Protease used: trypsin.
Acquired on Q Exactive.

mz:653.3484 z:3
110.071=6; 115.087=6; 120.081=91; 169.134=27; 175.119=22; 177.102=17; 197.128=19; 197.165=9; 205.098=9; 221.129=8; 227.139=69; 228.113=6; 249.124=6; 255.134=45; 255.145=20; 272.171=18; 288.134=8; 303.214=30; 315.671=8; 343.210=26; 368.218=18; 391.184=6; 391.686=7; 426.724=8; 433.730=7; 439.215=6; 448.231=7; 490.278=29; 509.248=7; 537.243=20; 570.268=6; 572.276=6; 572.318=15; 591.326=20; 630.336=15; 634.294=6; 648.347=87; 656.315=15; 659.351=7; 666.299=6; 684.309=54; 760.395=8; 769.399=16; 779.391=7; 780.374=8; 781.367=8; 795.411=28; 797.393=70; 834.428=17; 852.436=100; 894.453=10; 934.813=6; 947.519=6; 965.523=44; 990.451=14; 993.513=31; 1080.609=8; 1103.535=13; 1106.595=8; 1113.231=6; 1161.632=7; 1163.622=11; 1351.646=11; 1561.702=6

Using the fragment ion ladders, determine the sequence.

Precursor (3+) at m/z 653.3484: neutral mass 1957.023 Da.

y series | from C-terminus | start H2O + H+ (19.018):
y1 175.119: +156.101 = R
y2 272.171: +97.052 = P
y3 343.210: +71.039 = A
y4 490.278: +147.068 = F
y5 591.326: +101.048 = T
y6 648.347: +57.021 = G
y7 795.411: +147.064 = F
y8 852.436: +57.025 = G
y9 965.523: +113.087 = L/I
y11 1161.632: +196.109 = a gap consistent with P + V
The last y ion falls 796.40 short of MH+, which corresponds to a gap of unknown composition

b-ion ladder, read starting at the N-terminus, from a single proton (1.007):
b? 537.243: +536.236 = a gap of unknown composition
b? 684.309: +147.066 = F
b? 797.393: +113.084 = L/I
b? 894.453: +97.060 = P
b? 993.513: +99.060 = V
b? 1106.595: +113.082 = L/I
b? 1163.622: +57.027 = G

Putting the steps together: (536.236 Da)FLPVLGFGTFAPR. This is not a full sequence. L stands for leucine or isoleucine, which have the same mass.

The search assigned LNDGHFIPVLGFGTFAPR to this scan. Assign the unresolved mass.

536.236: LNDGH, 536.234 by calculation
The whole peptide comes to 1957.021 Da, against 1957.023 measured.

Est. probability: 0.99
Peaks accounted for:
* 175.119 = y1
* 272.171 = y2
* 343.210 = y3
* 490.278 = y4
* 591.326 = y5
* 648.347 = y6
* 795.411 = y7
* 852.436 = y8
* 426.724 = y8²⁺
* 965.523 = y9
* 1161.632 = y11
* 537.243 = b5
* 684.309 = b6
* 797.393 = b7
* 894.453 = b8
* 993.513 = b9
* 1106.595 = b10
* 1163.622 = b11
* 255.145 = y2-NH3
* 630.336 = y6-H2O
* 315.671 = y6-H2O²⁺
* 834.428 = y8-H2O
* 947.519 = y9-H2O
* 572.318 = y11-H2O²⁺
* 666.299 = b6-H2O
* 779.391 = b7-H2O
* 780.374 = b7-NH3
* 439.215 = b8-NH3²⁺
* 509.248 = a5
* 656.315 = a6
* 769.399 = a7
* 169.134 = internal PV-CO
* 177.102 = internal GF-CO
* 197.128 = internal PV
* 205.098 = internal GF
* 221.129 = internal TF-CO
* 249.124 = internal TF
* 110.071 = imm. H
* 120.081 = imm. F